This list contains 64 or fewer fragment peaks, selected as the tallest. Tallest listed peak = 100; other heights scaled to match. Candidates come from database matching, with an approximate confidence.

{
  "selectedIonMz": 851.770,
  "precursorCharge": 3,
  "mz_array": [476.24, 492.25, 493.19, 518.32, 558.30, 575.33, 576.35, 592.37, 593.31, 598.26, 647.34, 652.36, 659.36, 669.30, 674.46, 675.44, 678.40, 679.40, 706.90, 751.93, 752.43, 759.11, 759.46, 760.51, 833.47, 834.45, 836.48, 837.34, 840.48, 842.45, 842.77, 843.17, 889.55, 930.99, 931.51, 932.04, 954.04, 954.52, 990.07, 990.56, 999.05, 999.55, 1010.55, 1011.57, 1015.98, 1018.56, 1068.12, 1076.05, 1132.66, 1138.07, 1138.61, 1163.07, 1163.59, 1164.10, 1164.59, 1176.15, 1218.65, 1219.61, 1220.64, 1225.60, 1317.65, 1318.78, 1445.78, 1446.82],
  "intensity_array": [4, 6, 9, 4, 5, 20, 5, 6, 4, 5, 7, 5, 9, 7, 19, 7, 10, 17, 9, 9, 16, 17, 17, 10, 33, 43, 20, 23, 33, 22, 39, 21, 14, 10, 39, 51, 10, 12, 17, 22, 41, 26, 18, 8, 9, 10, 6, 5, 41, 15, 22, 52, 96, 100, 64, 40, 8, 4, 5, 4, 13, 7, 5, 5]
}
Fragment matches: -
Potential peptides: no confident match

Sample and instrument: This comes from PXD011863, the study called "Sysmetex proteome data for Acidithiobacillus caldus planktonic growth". The biological source of the sample is Acidithiobacillus caldus. Part of a biomining project studying planktonic and mineral-attached (biofilm) cells of acidophilic bacteria during chalcopyrite bioleaching, alone or in combinations and inoculation orders. This dataset holds proteomes of planktonic Acidithiobacillus caldus cells. Recorded for this sample: material: planktonic cells. Cleaved with trypsin. Instrument of acquisition: LTQ Orbitrap Elite. MS2 resolution: low (0.5 m/z tolerance).